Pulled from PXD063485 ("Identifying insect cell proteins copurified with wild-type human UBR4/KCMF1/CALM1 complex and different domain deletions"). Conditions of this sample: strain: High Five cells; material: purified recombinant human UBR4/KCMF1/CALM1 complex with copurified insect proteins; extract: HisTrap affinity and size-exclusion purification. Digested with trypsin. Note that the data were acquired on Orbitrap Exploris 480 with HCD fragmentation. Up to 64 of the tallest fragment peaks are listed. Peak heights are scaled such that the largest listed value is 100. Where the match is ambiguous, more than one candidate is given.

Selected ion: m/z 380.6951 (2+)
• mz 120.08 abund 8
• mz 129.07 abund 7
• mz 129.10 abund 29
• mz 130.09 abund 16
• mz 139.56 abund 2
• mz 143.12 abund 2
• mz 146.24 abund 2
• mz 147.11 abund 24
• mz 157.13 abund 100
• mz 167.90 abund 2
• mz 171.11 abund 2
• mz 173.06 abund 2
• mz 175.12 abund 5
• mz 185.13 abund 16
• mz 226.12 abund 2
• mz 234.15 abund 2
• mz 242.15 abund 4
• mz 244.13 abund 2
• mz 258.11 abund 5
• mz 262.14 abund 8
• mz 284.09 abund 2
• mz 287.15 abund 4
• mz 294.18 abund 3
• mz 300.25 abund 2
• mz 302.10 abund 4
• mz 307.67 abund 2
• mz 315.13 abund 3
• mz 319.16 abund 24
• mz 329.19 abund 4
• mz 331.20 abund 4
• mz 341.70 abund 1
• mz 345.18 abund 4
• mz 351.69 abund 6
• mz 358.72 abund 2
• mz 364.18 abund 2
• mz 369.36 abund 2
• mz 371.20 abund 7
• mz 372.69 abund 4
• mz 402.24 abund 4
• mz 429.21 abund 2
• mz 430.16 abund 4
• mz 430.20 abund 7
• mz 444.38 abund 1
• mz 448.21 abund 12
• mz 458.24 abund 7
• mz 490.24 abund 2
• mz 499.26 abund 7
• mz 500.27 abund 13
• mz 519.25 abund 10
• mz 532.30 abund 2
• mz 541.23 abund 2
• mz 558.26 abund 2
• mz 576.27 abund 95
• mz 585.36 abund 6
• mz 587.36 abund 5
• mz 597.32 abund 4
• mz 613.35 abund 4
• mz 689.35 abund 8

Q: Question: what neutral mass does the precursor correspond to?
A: By the relation M = (m/z − 1.00728) × 2, M is 759.376 Da.

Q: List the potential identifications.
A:
* ALGAEGDK | 99%

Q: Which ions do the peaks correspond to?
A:
- 129.07: GA internal
- 129.10: y1-H2O
- 130.09: y1-NH3
- 143.12: LG-CO internal
- 147.11: y1
- 157.13: a2
- 171.11: LG internal
- 173.06: GD internal
- 185.13: b2
- 242.15: b3
- 244.13: y2-H2O
- 258.11: GAE internal
- 262.14: y2
- 284.09: EGD-H2O internal
- 302.10: EGD internal
- 315.13: GAEG internal
- 319.16: y3
- 345.18: y7²⁺
- 430.20: y4-H2O
- 448.21: y4
- 519.25: y5
- 558.26: y6-H2O
- 576.27: y6
- 689.35: y7